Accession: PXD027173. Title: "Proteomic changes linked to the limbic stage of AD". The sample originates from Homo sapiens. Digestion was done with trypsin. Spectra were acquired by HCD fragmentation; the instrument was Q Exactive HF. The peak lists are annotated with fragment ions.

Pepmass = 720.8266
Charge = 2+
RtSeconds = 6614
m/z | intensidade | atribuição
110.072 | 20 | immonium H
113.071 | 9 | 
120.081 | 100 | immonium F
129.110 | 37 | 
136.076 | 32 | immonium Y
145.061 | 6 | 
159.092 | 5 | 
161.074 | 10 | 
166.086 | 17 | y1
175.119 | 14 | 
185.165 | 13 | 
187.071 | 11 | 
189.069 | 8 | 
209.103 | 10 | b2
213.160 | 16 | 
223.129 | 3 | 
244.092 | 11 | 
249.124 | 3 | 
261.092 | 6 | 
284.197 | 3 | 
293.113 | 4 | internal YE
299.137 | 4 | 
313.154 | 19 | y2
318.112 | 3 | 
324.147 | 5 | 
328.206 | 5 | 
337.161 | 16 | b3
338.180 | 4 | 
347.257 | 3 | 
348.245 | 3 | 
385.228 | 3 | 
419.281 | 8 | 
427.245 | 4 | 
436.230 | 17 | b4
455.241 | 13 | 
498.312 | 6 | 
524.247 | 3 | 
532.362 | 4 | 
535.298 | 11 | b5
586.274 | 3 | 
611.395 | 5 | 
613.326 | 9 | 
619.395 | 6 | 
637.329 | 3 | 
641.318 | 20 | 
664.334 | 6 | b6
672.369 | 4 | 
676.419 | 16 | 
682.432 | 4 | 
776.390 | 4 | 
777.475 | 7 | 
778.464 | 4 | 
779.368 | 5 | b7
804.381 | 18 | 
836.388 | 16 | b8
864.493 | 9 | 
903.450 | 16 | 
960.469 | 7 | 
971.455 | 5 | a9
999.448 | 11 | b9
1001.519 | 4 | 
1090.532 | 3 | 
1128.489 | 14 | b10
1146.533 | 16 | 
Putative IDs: {"AHQVVEDGYEFF": "confident"}
PTMs: none; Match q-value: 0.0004; Cleavage: one end was not made by the enzyme